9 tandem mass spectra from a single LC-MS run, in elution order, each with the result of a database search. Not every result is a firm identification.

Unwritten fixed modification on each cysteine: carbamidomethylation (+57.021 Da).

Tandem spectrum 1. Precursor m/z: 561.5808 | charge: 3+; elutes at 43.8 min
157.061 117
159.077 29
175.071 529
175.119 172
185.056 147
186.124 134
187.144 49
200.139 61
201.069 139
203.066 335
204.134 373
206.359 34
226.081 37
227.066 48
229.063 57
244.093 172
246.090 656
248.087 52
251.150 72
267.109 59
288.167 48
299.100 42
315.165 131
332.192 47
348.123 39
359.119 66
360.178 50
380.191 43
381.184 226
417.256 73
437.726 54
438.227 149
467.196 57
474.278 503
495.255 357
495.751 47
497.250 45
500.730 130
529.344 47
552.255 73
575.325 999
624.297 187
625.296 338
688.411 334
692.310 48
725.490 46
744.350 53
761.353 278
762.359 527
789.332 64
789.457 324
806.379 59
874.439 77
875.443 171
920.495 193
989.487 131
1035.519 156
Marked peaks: 575.325 [y6]; 175.071 [a2]; 474.278 [y5]; 203.066 [b2]; 688.411 [y7]; 789.457 [y8]; 920.495 [y9]; 175.119 [y1]; 244.093 [internal NE]; 1035.519 [y10]; 185.056 [b2-H2O]; 186.124 [internal GK]; 417.256 [y4]; 359.119 [internal DNE]; 288.167 [y6++]; 348.123 [internal DMT]; 226.081 [internal NE-H2O]; 159.077 [internal TG]
Leading candidate: DSSDNEDMTITGGGKR - 99%
Monoisotopic mass: 1681.7213 Da
Precursor mass error: -0.5 ppm
Bonds covered: 9 of 15
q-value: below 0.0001
Organism: Pseudomonas aeruginosa
Residues the ladder does not order: D1-S2, S3-E6, G13-K15
Another precursor seems to contribute: MNLHEYQGK [z=2] - 204.134 [y2]; 246.090 [b2]; 332.192 [y3]; 495.255 [y4]; 624.297 [y5]; 761.353 [y6]; 874.439 [y7]

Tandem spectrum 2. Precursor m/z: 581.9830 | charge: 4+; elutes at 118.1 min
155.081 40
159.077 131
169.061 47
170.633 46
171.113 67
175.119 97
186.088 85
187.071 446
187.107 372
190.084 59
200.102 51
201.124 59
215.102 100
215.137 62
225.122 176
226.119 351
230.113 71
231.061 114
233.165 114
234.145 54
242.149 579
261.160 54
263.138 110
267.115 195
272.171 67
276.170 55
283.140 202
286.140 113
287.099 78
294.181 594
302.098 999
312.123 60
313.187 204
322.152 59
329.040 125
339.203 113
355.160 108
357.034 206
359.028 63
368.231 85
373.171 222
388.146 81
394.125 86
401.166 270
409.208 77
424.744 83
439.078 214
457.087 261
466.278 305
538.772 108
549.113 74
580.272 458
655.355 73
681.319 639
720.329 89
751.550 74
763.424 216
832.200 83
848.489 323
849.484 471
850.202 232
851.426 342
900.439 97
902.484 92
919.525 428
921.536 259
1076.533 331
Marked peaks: none
Leading candidate: not identified

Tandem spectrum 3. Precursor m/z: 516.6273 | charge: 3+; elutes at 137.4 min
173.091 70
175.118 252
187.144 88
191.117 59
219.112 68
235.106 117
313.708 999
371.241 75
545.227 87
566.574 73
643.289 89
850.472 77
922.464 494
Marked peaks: none
Leading candidate: none found

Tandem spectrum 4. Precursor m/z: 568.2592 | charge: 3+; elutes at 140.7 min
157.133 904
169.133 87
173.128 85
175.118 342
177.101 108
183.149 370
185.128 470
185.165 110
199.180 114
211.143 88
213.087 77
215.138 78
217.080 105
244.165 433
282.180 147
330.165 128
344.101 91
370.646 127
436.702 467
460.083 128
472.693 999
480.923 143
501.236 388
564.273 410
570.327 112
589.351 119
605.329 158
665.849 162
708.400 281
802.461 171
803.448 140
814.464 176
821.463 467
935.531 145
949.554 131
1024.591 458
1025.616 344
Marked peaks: none
Leading candidate: not identified

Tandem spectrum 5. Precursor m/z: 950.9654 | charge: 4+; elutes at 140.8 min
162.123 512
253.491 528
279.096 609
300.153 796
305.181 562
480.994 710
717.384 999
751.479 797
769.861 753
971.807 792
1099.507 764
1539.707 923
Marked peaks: 717.384 [y7]; 300.153 [b3]; 1099.507 [y10]; 769.861 [y14++]; 279.096 [internal DY]; 305.181 [y3]
Leading candidate: LADYVVDIGPGAGVHGGQVVAEGTPDQVMNHPDSLTGK - 60%

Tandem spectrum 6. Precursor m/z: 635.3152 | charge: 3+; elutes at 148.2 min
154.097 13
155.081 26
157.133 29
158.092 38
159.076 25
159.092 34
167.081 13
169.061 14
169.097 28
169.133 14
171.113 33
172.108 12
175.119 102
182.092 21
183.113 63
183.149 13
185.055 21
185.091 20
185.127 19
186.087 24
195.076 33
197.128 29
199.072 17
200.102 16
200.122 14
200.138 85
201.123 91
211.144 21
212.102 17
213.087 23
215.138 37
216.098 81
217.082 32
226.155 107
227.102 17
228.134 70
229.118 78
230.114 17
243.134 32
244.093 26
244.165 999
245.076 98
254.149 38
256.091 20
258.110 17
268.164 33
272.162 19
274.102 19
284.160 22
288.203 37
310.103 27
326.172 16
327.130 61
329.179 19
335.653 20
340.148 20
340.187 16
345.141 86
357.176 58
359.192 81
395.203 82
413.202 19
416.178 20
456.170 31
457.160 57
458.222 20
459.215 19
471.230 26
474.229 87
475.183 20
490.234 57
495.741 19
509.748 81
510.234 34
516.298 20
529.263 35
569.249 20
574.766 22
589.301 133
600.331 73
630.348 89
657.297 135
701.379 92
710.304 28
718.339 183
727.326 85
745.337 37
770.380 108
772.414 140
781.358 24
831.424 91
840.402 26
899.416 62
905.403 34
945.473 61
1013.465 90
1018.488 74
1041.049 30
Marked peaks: 244.165 [y2]; 718.339 [y6]; 589.301 [y5]; 226.155 [y2-H2O]; 831.424 [y7]; 345.141 [b3]; 727.326 [b7-H2O]; 359.192 [y3]; 327.130 [b3-H2O]; 945.473 [y8]; 357.176 [internal NIE]; 457.160 [b4-NH3]; 490.234 [y4]; 254.149 [internal LTG-H2O]; 745.337 [b7]; 456.170 [b4-H2O]; 840.402 [b8-H2O]; 213.087 [b2-NH3]; 458.222 [internal TNIE]; 475.183 [internal EVMD]; 272.162 [internal LTG]; 212.102 [b2-H2O]; 230.114 [b2]
Leading candidate: QTDELTGLTNIEVMDPK - 99%
Monoisotopic mass: 1902.9245 Da
Precursor mass error: -0.4 ppm
Bonds covered: 10 of 16
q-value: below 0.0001
Organism: Pseudomonas aeruginosa
Residues the ladder does not order: Q1-T2, E4-G7, L8-T9, P16-K17

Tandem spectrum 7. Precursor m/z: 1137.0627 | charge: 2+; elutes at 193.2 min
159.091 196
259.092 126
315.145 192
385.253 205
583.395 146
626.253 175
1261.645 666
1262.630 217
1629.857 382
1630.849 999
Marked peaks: 1261.645 [y11]; 1629.857 [y15]; 385.253 [y3]; 159.091 [Imm-W]; 315.145 [internal WQ]; 626.253 [b5-H2O]; 583.395 [y5]; 259.092 [b2]
Leading candidate: EEWQAPASLPFGDFDVVPLR - 90%
Monoisotopic mass: 2272.1164 Da
Precursor mass error: -2.5 ppm
Bonds covered: 5 of 19
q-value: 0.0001
Organism: Pseudomonas aeruginosa
Residues the ladder does not order: W3-A5, P6-L9, P10-D15, P18-R20

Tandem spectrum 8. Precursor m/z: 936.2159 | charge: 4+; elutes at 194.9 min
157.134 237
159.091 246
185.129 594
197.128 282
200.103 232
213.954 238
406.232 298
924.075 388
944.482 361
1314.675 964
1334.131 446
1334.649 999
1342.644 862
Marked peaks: none
Leading candidate: unknown

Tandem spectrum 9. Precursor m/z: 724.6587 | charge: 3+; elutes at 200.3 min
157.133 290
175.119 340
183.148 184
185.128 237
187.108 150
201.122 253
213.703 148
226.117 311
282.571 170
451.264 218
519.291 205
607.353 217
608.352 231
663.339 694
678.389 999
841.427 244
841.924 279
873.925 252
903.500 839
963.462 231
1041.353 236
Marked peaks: none
Leading candidate: no reliable match

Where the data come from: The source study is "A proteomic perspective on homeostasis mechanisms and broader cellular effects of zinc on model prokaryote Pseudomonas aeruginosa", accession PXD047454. Biological source: Pseudomonas aeruginosa PAO1. Sample conditions: material: cells; medium: M9 minimal medium; time: 16 h (mid-log phase). enzyme=trypsin. Tandem mass spectra were obtained on Q Exactive.